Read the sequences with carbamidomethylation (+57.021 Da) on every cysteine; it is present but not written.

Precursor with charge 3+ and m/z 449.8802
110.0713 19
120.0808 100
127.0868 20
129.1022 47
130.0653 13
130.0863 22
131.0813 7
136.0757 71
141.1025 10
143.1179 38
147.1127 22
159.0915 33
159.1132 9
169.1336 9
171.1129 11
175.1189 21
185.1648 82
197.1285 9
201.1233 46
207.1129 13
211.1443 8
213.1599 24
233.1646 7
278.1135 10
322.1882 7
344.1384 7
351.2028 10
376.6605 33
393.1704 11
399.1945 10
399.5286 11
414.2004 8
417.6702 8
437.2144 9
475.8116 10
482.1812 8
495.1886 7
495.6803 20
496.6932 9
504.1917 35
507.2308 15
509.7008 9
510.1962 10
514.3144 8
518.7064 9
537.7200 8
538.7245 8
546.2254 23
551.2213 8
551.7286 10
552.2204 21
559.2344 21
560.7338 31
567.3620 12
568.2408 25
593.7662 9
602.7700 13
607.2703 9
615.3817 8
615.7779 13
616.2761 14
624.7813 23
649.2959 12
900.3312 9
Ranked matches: {"VIVWDSFTTNK and a calcium ion in place of two protons (+37.947 Da), position not fixed by the fragments": "probable, 90%"}
Protein match: Guanine nucleotide-binding protein subunit beta-5 (GNB5, A0A3S5ZPL0)
Species: Bos taurus
Neutral mass: 1346.619 Da
Marked peaks: y1 at 147.1127; y2 2+ at 131.0813; y8 2+ at 518.7064; y9 2+ at 568.2408; y10 2+ at 624.7813; b2 at 213.1599; y1-H2O at 129.1022; y1-NH3 at 130.0863; y8-H2O 2+ at 509.7008; y8-NH3 2+ at 510.1962; y9-H2O 2+ at 559.2344; y10-H2O 2+ at 615.7779; a2 at 185.1648; immonium F at 120.0808; immonium W at 159.0915; y10-H2O 2+ isotope at 616.2761

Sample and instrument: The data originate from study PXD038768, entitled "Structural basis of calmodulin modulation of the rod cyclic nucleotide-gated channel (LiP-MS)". Organism: Bos taurus. Rod outer segments in LiP buffer, calmodulin titration, 5 min proteinase K or water, boiled, deoxycholate, TCEP/iodoacetamide, trypsin/Lys-C, C18 cleanup; Easy-nLC 1200 C18 120 min gradient, Orbitrap Exploris 480, 41-window DIA; pooled DDA for library. The sample: material: rod outer segment membranes. Protease: trypsin. Instrument and fragmentation method: Orbitrap Exploris 480, HCD.